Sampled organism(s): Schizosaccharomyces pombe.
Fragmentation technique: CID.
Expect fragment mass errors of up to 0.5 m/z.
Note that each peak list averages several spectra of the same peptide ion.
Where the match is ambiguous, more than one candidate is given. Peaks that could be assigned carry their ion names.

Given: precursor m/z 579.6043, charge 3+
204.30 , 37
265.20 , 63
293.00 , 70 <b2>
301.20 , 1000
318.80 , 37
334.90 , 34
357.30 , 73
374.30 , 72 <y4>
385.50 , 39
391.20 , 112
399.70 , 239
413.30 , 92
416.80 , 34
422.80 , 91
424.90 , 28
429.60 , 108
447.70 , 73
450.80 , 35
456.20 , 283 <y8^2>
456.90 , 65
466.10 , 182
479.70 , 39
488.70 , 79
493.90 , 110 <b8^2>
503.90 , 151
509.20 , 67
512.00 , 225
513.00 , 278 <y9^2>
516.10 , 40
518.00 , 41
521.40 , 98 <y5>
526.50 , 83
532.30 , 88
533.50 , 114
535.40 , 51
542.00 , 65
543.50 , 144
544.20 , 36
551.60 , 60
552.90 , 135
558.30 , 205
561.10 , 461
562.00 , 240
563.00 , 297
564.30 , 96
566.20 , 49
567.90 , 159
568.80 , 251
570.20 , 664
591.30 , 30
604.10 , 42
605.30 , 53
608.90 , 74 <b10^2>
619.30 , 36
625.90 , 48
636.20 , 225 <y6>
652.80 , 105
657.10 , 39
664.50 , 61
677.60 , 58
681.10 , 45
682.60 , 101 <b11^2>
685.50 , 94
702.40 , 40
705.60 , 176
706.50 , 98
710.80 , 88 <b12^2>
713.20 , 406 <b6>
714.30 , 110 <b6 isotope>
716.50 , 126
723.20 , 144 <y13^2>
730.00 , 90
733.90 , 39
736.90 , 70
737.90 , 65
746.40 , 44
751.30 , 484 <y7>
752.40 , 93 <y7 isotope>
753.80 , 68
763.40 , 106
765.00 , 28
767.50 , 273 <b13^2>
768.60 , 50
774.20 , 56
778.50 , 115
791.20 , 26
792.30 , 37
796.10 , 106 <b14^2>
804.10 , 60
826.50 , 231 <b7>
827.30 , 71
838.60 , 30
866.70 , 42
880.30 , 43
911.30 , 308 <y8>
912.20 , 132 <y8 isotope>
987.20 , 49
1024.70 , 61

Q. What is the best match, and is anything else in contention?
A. YELHGILC(cam)DDM(ox)GLGK (99%)

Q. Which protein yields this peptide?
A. TATA-binding protein-associated factor mot1 (mot1, O43065), residues 1375 to 1389.